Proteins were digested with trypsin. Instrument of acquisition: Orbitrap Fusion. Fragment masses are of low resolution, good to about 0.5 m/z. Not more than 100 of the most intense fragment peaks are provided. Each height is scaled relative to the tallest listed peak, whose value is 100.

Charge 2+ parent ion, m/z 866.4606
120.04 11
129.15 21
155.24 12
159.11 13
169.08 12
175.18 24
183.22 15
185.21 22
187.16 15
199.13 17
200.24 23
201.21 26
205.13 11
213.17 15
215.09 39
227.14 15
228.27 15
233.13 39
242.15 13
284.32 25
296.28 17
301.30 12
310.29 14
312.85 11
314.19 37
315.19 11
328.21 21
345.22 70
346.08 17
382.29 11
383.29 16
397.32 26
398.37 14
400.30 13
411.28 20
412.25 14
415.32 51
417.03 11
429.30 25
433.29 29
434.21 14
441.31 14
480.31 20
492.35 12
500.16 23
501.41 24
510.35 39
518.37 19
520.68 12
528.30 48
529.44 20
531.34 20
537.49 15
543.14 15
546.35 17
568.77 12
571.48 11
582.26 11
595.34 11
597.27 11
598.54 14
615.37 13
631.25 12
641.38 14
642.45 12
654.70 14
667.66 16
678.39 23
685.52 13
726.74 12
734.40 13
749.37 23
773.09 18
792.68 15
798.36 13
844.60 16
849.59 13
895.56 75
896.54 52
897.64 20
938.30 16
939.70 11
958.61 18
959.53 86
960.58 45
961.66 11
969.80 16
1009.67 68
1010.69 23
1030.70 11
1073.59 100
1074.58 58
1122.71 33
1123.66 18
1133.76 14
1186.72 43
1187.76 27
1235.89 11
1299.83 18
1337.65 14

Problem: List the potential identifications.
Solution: MTVTLINPIAM(+15.99)ADGLR
Conf.: 0.99

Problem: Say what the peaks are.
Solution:
y_1 175.18
y_3 345.22
y_5 531.34
y_6 678.39
y_7 749.37
y_9 959.53
y_9^2 480.31
y_10 1073.59
y_10^2 537.49
y_11 1186.72
y_12 1299.83
b_2 233.13
b_4 433.29
b_5 546.35
y_3-NH3 328.21
b_2-H2O 215.09
b_3-H2O 314.19
b_4-H2O 415.32
b_5-H2O 528.30
b_6-H2O 641.38
a_2 205.13
a_5 518.37
b_5-H2O 13C 529.44
y_9 13C 960.58
y_10 13C 1074.58
y_11 13C 1187.76

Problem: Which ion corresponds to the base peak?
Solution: The peak at m/z 1073.59 comes from y_10, that is, the last 10 residues (NPIAMADGLR), charge 1+.